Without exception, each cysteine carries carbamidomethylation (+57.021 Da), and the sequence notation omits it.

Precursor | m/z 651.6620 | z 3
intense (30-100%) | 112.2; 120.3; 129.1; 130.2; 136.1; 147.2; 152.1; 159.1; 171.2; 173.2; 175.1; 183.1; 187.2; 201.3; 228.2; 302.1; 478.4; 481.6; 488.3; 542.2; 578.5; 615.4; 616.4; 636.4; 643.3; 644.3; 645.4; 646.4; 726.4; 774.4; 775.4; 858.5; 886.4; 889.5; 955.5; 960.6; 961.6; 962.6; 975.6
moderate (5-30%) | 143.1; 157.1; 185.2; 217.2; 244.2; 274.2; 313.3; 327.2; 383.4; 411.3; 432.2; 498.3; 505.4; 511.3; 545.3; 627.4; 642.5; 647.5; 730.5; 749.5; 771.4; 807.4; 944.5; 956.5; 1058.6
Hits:
#1 TDKDSLFWGEQTIERK - 99%
Modifications: none | Elemental formula: C86H133N23O29 | Calculated monoisotopic mass: 1951.9640 Da | Error: +0.1 ppm | Cleavages seen: 10 of 15 | Protein match: Uncharacterized protein YccJ (yccJ, P0AB16) | Location: 58-73 | Measured neutral mass: 1951.964 Da | Order not shown by the fragments: T1-D2, D4-S5, L6-F7, G9-E10, E14-R15
Matched peaks:
- 120.3: imm(F)
- 129.1: y1-H2O
- 147.2: y1
- 159.1: imm(W)
- 173.2: b3²⁺
- 217.2: b2
- 274.2: b5²⁺
- 327.2: b3-H2O
- 432.2: y3
- 545.3: y4
- 642.5: b6-H2O
- 646.4: y5
- 774.4: y6
- 807.4: b7
- 960.6: y8

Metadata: Organism: Escherichia coli. Sample conditions: material: cell pellet; medium: Mueller-Hinton II broth; time: overnight culture. Digestion was done with trypsin. Mass spectrometer: Orbitrap Fusion Lumos. Fragmentation method: HCD. Fragment tolerance: 0.5 m/z.